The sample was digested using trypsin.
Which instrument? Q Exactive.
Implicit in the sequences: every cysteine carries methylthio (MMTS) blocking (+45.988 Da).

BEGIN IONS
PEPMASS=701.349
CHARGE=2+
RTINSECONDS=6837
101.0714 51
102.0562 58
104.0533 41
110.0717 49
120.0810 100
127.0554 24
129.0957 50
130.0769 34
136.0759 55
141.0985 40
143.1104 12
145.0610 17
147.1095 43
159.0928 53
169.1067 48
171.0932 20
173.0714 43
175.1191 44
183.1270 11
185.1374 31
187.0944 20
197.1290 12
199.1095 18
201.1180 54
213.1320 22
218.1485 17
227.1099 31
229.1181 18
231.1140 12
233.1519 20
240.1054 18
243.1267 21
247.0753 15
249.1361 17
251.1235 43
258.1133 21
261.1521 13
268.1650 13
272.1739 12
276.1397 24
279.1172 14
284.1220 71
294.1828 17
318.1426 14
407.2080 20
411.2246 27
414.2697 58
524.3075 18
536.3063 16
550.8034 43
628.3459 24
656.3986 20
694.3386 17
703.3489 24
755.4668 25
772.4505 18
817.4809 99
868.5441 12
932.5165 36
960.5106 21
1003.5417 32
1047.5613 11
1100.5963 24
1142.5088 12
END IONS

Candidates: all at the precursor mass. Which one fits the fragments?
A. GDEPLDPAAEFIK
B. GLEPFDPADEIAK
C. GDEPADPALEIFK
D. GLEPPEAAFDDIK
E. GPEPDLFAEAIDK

C.

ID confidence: 99%
Explained peaks:
102.0562: imm. E
120.0810: imm. F
145.0610: a2
284.1220: int. PAD
294.1828: y2
411.2246: int. PALE
524.3075: int. PALEI
536.3063: y4
550.8034: y10(2+)
817.4809: y7
932.5165: y8
1003.5417: y9
1100.5963: y10